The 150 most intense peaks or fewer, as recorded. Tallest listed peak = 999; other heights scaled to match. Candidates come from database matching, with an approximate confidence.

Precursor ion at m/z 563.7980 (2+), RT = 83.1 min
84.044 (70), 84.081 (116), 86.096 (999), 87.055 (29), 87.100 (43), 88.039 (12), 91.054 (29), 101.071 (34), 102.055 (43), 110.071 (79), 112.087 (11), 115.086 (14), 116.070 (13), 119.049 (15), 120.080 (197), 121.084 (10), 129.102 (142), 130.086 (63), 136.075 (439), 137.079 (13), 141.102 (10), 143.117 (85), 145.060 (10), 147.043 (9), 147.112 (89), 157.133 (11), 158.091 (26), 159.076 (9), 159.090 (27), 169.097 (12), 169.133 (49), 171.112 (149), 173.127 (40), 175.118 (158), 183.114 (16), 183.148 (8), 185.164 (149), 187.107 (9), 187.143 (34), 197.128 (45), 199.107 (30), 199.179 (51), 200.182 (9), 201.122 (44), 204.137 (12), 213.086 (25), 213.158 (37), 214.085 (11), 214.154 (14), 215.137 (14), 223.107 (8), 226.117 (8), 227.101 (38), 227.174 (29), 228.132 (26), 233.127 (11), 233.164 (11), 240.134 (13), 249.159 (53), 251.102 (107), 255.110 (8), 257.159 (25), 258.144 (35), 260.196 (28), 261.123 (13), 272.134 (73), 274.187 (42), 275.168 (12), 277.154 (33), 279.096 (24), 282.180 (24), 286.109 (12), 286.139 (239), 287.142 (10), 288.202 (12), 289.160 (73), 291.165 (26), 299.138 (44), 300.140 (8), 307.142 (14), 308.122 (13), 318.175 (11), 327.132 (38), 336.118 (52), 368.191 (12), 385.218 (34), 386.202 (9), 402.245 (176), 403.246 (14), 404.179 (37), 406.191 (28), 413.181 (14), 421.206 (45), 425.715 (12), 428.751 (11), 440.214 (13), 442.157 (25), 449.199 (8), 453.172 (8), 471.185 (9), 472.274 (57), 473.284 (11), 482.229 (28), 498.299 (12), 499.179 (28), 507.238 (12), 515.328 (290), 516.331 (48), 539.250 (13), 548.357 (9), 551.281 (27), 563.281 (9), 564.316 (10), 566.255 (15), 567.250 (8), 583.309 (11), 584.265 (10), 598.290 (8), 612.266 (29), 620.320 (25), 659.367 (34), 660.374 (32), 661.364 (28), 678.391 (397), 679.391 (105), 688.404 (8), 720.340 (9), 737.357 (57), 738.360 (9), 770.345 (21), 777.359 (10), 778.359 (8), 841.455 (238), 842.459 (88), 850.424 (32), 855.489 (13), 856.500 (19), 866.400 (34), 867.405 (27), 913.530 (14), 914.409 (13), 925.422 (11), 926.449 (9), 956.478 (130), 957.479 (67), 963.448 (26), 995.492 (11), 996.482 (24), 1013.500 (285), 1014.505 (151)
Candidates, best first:
1. LGDYYILNR | 99%
Mods: none
Elemental formula: C52H79N13O15
Cleavages seen: 8 of 8
Source protein: receptor protein-tyrosine kinase (MEDL_3471, A0A8S3PYB7)
Residues: 163-171
Organism: Mytilus edulis
Marked peaks: y1 = 175.12 | y2 = 289.16 | y3 = 402.25 | y4 = 515.33 | y5 = 678.39 | y6 = 841.46 | y7 = 956.48 | y8 = 1013.50 | b2 = 171.11 | b3 = 286.14 | b4 = 449.20 | b5 = 612.27 | y1-NH3 = 158.09 | y2-NH3 = 272.13 | y3-NH3 = 385.22 | y4-NH3 = 498.30 | y5-NH3 = 661.36 | y8-H2O = 995.49 | y8-NH3 = 996.48 | a2 = 143.12 | a3 = 258.14 | a4 = 421.21 | internal IL-CO = 199.18 | internal IL = 227.17 | internal LN = 228.13 | internal YI-CO = 249.16 | internal DY-CO = 251.10 | internal YI = 277.15 | internal DY = 279.10 | internal YY-CO = 299.14 | internal YY = 327.13 | internal GDY = 336.12 | internal YYI = 440.21 | internal DYY = 442.16 | internal GDYY = 499.18 | immonium L/I = 86.10 | immonium N = 87.06 | immonium D = 88.04 | immonium R-NH3 = 112.09 | immonium Y = 136.08 | immonium L/I isotope = 87.10 | immonium Y isotope = 137.08 | internal IL-CO isotope = 200.18 | b3 isotope = 287.14 | internal YY-CO isotope = 300.14 | y3 isotope = 403.25 | y4 isotope = 516.33 | y5 isotope = 679.39 | y6 isotope = 842.46 | y7 isotope = 957.48 | y8 isotope = 1014.51

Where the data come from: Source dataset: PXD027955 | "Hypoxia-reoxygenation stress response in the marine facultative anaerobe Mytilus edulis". Sample origin: Mytilus edulis. Peptides were produced with trypsin as the protease. Instrument of acquisition: Q Exactive.